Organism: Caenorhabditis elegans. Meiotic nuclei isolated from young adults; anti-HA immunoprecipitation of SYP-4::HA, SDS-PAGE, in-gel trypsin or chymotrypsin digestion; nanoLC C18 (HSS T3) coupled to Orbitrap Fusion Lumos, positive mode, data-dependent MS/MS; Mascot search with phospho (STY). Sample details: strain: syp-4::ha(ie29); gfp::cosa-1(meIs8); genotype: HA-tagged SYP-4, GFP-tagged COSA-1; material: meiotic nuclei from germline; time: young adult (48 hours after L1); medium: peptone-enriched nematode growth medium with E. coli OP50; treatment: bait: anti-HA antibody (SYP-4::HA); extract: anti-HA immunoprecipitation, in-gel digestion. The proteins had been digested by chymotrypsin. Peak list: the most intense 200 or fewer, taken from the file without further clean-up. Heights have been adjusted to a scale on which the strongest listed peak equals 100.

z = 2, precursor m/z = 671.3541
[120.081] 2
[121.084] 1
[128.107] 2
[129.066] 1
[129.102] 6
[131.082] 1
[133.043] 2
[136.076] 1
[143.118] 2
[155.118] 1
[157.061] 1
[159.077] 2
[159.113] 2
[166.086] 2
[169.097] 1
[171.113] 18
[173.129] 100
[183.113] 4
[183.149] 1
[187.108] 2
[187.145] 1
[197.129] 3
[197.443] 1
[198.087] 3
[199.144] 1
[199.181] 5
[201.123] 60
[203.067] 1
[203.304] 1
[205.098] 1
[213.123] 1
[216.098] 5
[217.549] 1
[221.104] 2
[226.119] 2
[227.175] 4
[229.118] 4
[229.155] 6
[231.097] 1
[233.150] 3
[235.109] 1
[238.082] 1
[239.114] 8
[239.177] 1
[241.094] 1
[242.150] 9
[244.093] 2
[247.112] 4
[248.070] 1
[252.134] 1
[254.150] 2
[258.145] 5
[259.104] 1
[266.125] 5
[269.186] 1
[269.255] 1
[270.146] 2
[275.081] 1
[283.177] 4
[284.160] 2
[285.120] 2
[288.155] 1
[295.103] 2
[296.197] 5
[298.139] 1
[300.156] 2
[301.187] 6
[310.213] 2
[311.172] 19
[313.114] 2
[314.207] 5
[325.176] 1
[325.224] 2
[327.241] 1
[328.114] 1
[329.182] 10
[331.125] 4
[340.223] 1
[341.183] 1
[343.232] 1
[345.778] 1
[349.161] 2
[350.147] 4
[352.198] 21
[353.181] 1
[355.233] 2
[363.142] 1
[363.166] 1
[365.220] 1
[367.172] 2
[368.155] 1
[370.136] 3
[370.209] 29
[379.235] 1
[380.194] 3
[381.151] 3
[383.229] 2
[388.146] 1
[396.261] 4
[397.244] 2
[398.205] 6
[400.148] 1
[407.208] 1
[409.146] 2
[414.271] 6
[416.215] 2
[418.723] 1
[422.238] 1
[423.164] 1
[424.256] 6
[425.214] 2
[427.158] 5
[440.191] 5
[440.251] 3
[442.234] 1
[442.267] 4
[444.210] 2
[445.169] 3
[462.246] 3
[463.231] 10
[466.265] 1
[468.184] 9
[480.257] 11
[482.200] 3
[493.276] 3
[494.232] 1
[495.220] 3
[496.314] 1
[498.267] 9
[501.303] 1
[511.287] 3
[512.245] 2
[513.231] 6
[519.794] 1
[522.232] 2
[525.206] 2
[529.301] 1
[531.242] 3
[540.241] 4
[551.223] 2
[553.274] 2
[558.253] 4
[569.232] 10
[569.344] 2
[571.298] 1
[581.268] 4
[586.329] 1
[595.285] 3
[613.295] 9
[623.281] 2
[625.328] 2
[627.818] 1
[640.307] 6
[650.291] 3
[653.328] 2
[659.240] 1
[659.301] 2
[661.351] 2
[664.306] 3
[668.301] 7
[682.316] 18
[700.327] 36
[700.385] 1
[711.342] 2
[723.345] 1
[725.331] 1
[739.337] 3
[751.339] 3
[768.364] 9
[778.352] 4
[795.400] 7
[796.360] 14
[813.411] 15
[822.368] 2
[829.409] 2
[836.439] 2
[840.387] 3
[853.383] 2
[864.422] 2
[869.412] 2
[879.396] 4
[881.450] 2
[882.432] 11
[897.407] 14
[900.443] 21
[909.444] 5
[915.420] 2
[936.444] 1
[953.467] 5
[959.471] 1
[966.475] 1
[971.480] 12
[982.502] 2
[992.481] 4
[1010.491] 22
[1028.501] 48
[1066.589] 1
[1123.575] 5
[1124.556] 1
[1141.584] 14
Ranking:
1) SIIGASISDQHTL, 0.99
Modifications: none
Elemental formula: C57H96N16O21
Precursor error: +0.0 ppm
Share of listed intensity explained: 63%
Cleavages seen: 10 of 12
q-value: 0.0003
Order not fixed by the main ion series: S1-I2, T12-L13
Explained peaks: a(2)+ = 173.129; b(2)+ = 201.123; y(10)+ = 1028.501; y(6)+ = 700.327; y(3)+ = 370.209; y(10)-H2O+ = 1010.491; y(8)+ = 900.443; y(3)-H2O+ = 352.198; IG internal = 171.113; y(6)-H2O+ = 682.316; y(7)+ = 813.411; y(11)+ = 1141.584; y(9)+ = 971.480; y(4)-H2O+ = 480.257; y(8)-H2O+ = 882.432; IGAS internal = 329.182; y(5)+ = 613.295; SDQH internal = 468.184; IGA internal = 242.150; y(4)+ = 498.267; HT internal = 239.114; y(7)-H2O+ = 795.400; y(7)-H2O++ = 398.205; a(5)+ = 414.271; b(5)-H2O+ = 424.256; b(3)+ = 314.207; II-CO internal = 199.181; y(9)-H2O+ = 953.467; QH internal = 266.125; y(11)-H2O+ = 1123.575; GAS internal = 216.098; b(3)-H2O+ = 296.197; II internal = 227.175; b(5)+ = 442.267; SDQ internal = 331.125; b(2)-H2O+ = 183.113; DQH internal = 381.151; b(6)-H2O+ = 511.287; y(5)-H2O+ = 595.285; DQHT internal = 482.200; y(2)+ = 233.150; GAS-H2O internal = 198.087; SIS-H2O internal = 270.146; HT-H2O internal = 221.104; IG-CO internal = 143.118; IIGA internal = 355.233; ISDQ internal = 444.210; QHT internal = 367.172; QHT-H2O internal = 349.161; SDQ-H2O internal = 313.114; AS internal = 159.077; DQ internal = 244.093; y(11)++ = 571.298; b(6)+ = 529.301; y(11)-NH3+ = 1124.556; GA internal = 129.066; SIS internal = 288.155; SD internal = 203.067; AS-CO internal = 131.082; y(7)++ = 407.208; a(6)+ = 501.303